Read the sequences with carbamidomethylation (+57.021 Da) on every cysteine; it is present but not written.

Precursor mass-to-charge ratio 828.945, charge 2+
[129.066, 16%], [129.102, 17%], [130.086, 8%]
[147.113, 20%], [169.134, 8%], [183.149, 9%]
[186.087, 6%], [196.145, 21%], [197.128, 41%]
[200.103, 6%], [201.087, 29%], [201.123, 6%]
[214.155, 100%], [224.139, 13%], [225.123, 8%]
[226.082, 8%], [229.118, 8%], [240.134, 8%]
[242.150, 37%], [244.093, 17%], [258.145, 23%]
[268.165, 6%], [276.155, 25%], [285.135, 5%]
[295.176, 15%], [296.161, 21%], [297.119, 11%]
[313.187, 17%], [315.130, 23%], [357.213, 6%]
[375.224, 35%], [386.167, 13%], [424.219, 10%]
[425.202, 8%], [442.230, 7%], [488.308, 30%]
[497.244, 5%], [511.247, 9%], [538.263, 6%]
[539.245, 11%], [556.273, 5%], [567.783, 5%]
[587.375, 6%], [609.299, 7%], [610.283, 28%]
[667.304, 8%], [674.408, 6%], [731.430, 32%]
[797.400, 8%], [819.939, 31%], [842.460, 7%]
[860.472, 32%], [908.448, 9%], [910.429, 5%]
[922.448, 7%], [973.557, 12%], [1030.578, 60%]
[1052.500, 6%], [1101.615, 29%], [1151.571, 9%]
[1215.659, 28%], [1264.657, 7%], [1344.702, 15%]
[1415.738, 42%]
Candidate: QIAENAGLEGSVIVEK
Confidence: almost certain, 99%
Formula: C71H121N19O26
Theoretical neutral mass: 1655.8730 Da
Intensity explained: 87%
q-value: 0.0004
Measured neutral mass: 1655.875 Da
Residues the ladder does not order: Q1-I2
Fragment matches:
[129.066, 16%] <internal-AG>, [129.102, 17%] <y1-H2O>, [130.086, 8%] <y1-NH3>
[147.113, 20%] <y1>, [169.134, 8%] <n/a>, [183.149, 9%] <n/a>
[186.087, 6%] <internal-NA>, [196.145, 21%] <n/a>, [197.128, 41%] <n/a>
[200.103, 6%] <n/a>, [201.087, 29%] <internal-AE>, [201.123, 6%] <internal-VE-CO>
[214.155, 100%] <a2>, [224.139, 13%] <b2-H2O>, [225.123, 8%] <b2-NH3>
[226.082, 8%] <internal-EN-H2O>, [229.118, 8%] <internal-VE>, [240.134, 8%] <n/a>
[242.150, 37%] <b2>, [244.093, 17%] <internal-EN>, [258.145, 23%] <y2-H2O>
[268.165, 6%] <n/a>, [276.155, 25%] <y2>, [285.135, 5%] <n/a>
[295.176, 15%] <b3-H2O>, [296.161, 21%] <b3-NH3>, [297.119, 11%] <internal-AEN-H2O>
[313.187, 17%] <b3>, [315.130, 23%] <internal-AEN>, [357.213, 6%] <y3-H2O>
[375.224, 35%] <y3>, [386.167, 13%] <internal-AENA>, [424.219, 10%] <b4-H2O>
[425.202, 8%] <b4-NH3>, [442.230, 7%] <b4>, [488.308, 30%] <y4>
[497.244, 5%] <n/a>, [511.247, 9%] <n/a>, [538.263, 6%] <b5-H2O>
[539.245, 11%] <b5-NH3>, [556.273, 5%] <b5>, [567.783, 5%] <n/a>
[587.375, 6%] <y5>, [609.299, 7%] <b6-H2O>, [610.283, 28%] <b6-NH3>
[667.304, 8%] <b7-NH3>, [674.408, 6%] <y6>, [731.430, 32%] <y7>
[797.400, 8%] <n/a>, [819.939, 31%] <prec-H2O++>, [842.460, 7%] <y8-H2O>
[860.472, 32%] <y8>, [908.448, 9%] <b9-H2O>, [910.429, 5%] <n/a>
[922.448, 7%] <n/a>, [973.557, 12%] <y9>, [1030.578, 60%] <y10>
[1052.500, 6%] <b11-H2O>, [1101.615, 29%] <y11>, [1151.571, 9%] <b12-H2O>
[1215.659, 28%] <y12>, [1264.657, 7%] <b13-H2O>, [1344.702, 15%] <y13>
[1415.738, 42%] <y14>

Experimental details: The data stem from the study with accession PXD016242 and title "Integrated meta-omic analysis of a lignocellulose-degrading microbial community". Cells separated from substrate by centrifugation, bead-beating lysis, SDS-PAGE with each lane cut into 16 slices, in-gel trypsin digestion, C18 desalting; nanoLC-MS/MS on Q Exactive, 90 min gradient, data-dependent top-10, label-free quantification. The sample: organism: SEM1b microbial consortium (Ruminiclostridium thermocellum, Coprothermobacter proteolyticus, Methanothermobacter thermautotrophicus and others); material: cells from culture; medium: spruce cellulose medium; time: 38 h. The proteins underwent trypsin digestion. Spectra from Q Exactive, fragmentation method HCD.